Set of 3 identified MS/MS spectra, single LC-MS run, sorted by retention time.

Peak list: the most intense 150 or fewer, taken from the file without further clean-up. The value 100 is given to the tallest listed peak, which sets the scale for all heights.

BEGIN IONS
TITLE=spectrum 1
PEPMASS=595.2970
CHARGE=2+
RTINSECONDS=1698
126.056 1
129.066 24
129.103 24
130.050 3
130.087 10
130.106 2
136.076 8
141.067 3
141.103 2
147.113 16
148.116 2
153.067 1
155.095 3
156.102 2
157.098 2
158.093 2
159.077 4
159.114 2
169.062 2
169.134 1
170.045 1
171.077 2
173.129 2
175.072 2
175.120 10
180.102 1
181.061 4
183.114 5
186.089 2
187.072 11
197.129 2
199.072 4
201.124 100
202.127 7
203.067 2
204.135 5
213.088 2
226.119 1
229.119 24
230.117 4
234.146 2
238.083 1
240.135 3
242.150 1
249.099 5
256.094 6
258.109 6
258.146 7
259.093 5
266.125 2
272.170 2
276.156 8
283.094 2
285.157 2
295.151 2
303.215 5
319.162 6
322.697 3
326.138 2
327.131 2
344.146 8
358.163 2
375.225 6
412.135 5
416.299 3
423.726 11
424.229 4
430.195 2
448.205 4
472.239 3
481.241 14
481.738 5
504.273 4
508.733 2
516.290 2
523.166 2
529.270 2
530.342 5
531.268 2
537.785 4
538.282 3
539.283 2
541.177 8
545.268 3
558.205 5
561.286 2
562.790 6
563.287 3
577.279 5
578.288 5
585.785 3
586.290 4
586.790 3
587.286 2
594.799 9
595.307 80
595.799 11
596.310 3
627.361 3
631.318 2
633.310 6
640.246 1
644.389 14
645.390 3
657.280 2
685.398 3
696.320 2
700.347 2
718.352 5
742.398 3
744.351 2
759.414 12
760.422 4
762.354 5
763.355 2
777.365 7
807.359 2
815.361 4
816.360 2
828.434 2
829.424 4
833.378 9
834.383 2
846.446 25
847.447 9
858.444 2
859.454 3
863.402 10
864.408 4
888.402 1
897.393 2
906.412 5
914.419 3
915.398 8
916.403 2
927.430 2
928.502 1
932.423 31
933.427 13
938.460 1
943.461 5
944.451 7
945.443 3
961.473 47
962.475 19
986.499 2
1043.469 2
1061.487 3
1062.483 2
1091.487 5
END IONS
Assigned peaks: 201.124 [a2], 961.473 [y8], 846.446 [y7], 229.119 [b2], 129.103 [y1-H2O], 962.475 [y8 M+1], 147.113 [y1], 644.389 [y5], 481.241 [y8++], 759.414 [y6], 423.726 [y7++], 130.087 [y1-NH3], 847.447 [y7 M+1], 344.146 [b3], 944.451 [y8-NH3], 202.127 [a2 M+1], 943.461 [y8-H2O], 303.215 [y2], 530.342 [y4], 424.229 [y7++ M+1], 760.422 [y6 M+1], 829.424 [y7-NH3], 586.290 [parent-H2O++], 537.785 [y9++], 538.282 [y9++ M+1], 416.299 [y3], 586.790 [parent-H2O++ M+1], 645.390 [y5 M+1], 472.239 [y8-H2O++], 322.697 [y5++], 627.361 [y5-NH3], 1043.469 [b9], 203.067 [int DS], 130.106 [y1-H2O M+1], 529.270 [y9-NH3++], 587.286 [parent-H2O++ M+2], 148.116 [y1 M+1], 828.434 [y7-H2O], 326.138 [b3-H2O], 175.072 [int DS-CO]
Best match: DLDSDNNIRK (confidence 0.99)

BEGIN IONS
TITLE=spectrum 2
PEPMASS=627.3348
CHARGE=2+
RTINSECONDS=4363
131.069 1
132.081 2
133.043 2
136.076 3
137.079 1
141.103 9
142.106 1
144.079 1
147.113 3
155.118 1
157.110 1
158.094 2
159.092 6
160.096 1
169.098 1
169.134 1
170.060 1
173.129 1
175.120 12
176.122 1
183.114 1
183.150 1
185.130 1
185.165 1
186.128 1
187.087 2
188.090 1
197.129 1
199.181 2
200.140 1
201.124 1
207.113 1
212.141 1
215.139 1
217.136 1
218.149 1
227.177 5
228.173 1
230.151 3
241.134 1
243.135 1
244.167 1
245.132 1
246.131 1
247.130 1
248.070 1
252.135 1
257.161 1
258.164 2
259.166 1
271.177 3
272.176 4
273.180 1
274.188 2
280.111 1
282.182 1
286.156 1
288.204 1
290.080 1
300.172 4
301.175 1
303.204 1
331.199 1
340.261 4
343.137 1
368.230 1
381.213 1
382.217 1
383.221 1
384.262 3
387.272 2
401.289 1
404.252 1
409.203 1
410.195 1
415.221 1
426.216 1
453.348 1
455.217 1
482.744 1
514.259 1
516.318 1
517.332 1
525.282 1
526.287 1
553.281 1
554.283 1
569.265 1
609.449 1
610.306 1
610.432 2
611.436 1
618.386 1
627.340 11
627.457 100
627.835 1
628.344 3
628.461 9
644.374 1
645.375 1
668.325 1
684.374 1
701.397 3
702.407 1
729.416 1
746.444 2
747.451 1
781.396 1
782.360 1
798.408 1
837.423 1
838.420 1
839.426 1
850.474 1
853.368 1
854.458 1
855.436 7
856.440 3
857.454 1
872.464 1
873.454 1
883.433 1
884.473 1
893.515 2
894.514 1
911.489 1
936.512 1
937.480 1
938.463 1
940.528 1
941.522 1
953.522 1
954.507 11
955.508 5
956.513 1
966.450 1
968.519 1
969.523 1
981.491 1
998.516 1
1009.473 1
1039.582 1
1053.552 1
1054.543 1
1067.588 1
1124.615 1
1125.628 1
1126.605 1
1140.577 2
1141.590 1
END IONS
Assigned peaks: 147.113 [y1], 133.043 [Imm-C(cam)], 893.515 [y8], 1140.577 [y10], 746.444 [y7], 173.129 [a2], 618.386 [y6], 404.252 [y4], 183.114 [b2-H2O], 894.514 [y8 M+1], 201.124 [b2], 517.332 [y5], 729.416 [y7-NH3], 1053.552 [y9], 303.204 [y3], 228.173 [y2-H2O], 747.451 [y7 M+1]
Best match: LSC[Carbamidomethyl]FQTLTGVK (confidence 0.90)

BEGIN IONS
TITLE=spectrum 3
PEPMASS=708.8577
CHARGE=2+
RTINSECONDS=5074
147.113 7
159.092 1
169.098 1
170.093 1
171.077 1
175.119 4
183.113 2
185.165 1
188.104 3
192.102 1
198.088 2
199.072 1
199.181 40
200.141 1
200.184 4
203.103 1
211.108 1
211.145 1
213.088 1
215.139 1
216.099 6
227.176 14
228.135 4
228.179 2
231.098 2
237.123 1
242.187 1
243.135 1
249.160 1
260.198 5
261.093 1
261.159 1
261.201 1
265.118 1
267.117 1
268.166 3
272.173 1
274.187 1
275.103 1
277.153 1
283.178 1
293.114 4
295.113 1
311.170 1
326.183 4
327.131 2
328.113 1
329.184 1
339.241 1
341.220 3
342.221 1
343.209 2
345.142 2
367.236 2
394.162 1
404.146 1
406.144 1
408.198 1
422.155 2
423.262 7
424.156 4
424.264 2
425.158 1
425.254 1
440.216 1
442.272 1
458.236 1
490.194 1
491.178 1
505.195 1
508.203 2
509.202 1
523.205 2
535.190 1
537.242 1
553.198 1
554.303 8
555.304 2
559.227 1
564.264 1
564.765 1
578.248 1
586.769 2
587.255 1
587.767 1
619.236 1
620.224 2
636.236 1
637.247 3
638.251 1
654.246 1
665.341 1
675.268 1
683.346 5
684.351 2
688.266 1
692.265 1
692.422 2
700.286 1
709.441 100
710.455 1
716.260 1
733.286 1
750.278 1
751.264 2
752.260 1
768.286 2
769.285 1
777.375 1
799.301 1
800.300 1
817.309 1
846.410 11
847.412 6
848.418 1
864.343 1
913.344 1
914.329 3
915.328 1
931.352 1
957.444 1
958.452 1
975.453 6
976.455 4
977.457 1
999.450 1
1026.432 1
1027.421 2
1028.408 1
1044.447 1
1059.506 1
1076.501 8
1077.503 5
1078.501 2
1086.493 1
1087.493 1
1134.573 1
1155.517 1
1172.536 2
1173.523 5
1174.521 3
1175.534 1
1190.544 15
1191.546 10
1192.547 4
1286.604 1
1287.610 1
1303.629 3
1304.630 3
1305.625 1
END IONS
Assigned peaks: 199.181 [a2], 1190.544 [y9], 227.176 [b2], 846.410 [y6], 1191.546 [y9 M+1], 1076.501 [y8], 554.303 [y4], 147.113 [y1], 423.262 [y3], 975.453 [y7], 216.099 [int NT], 847.412 [y6 M+1], 260.198 [y2], 1173.523 [y9-NH3], 1077.503 [y8 M+1], 683.346 [y5], 200.184 [a2 M+1], 424.156 [int YEM], 976.455 [y7 M+1], 293.114 [int EY], 228.135 [int LN], 1192.547 [y9 M+2], 1303.629 [y10], 1174.521 [y9-NH3 M+1], 1304.630 [y10 M+1], 188.104 [int NT-CO], 341.220 [b3], 1172.536 [y9-H2O], 198.088 [int NT-H2O], 424.264 [y3 M+1], 555.304 [y4 M+1], 345.142 [int NTE], 422.155 [int EYE], 684.351 [y5 M+1], 586.769 [y9-H2O++], 228.179 [b2 M+1], 327.131 [int NTE-H2O], 1078.501 [y8 M+2], 523.205 [int TEYE], 508.203 [int NTEY], 231.098 [int TE], 295.113 [int MY], 957.444 [y7-H2O], 1286.604 [y10-NH3], 848.418 [y6 M+2], 213.088 [int TE-H2O], 261.093 [int EM], 977.457 [y7 M+2], 404.146 [int EYE-H2O], 1305.625 [y10 M+2], 329.184 [int LNT], 311.170 [int LNT-H2O], 665.341 [y5-H2O], 1287.610 [y10-NH3 M+1], 553.198 [int EYEM], 267.117 [int MY-CO], 509.202 [int NTEY M+1], 958.452 [y7-H2O M+1], 394.162 [int TEY], 200.141 [int LN-CO], 425.158 [int YEM M+1], 242.187 [y2-H2O], 265.118 [int EY-CO], 203.103 [int TE-CO], 442.272 [b4], 537.242 [int EMYL], 261.201 [y2 M+1], 1175.534 [y9-NH3 M+2], 406.144 [int YEM-H2O], 275.103 [int EY-H2O], 342.221 [b3 M+1], 408.198 [int MYL]
Best match: ILNTEYEMYLK (confidence 0.99)

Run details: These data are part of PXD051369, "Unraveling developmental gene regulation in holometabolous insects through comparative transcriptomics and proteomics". The sample comes from Bombyx mori. The protease used was trypsin. Instrument and fragmentation method: Orbitrap Exploris 480, HCD.